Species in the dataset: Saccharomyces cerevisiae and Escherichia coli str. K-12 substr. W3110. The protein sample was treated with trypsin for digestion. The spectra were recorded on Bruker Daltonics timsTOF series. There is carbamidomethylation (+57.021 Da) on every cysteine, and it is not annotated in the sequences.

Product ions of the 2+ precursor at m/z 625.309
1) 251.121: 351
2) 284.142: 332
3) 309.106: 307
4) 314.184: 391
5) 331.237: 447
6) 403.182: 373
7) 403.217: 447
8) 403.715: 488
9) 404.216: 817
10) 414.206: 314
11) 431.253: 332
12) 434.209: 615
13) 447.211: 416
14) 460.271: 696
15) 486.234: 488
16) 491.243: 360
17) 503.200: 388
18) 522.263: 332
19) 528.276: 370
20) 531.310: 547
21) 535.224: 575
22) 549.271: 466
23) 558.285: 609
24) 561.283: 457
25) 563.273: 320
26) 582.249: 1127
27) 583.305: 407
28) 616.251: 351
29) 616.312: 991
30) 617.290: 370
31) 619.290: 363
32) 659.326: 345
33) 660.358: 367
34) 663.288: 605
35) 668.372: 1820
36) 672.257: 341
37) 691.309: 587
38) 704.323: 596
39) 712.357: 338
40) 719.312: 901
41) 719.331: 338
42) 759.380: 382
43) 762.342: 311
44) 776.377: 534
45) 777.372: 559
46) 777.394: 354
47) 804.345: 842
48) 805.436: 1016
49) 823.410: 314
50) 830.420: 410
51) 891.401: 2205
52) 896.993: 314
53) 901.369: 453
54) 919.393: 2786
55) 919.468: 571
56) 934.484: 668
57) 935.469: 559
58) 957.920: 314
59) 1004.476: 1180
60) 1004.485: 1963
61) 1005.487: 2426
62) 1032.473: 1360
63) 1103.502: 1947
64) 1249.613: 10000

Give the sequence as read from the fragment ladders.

Precursor neutral mass is 1248.603 Da (m/z 625.309, charge state 2+).

y ions in order from the C-terminus, measured from water plus a proton (19.018):
y(n) 331.237: +312.219 = perhaps R + R
y(n) 460.271: +129.034 = E
y(n) 531.310: +71.039 = A
y(n) 668.372: +137.062 = H
y(n) 805.436: +137.064 = H
y(n) 934.484: +129.048 = E
The gap from the last y ion to the whole peptide (MH+) is 315.13, which corresponds to a mass that would fit E + W

From a start of one proton (1.007), the b ions read from the N-terminal end:
b(n) 582.249: +581.242 = a gap that this step does not resolve
b(n) 719.312: +137.063 = H
b(n) 919.393: +200.081 = a mass that would fit A + E
b(n) 1032.473: +113.080 = L/I
b(n) 1103.502: +71.029 = A
What remains between the final b ion and the whole peptide (MH+, less water)? 128.10 = K

Together the steps give {315.13}EHHAELAK, with each open stretch written as its mass. Leu and Ile weigh the same, so both are written L.

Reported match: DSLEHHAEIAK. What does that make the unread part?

- DSL: calculated 315.143, observed 315.13
Its calculated mass is 1248.610 Da, and the precursor gives 1248.603.

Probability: 99%
Peak assignments: 1249.613: precursor+, 919.393: b8+, 891.401: a8+, 1103.502: b10+, 668.372: y6+, 1032.473: b9+, 1004.476: a9+, 582.249: b5+, 805.436: y7+, 616.312: precursor-H2O++, 719.312: b6+, 460.271: y4+, 934.484: y8+, 531.310: y5+, 901.369: b8-H2O+, 331.237: y3+, 403.217: y7++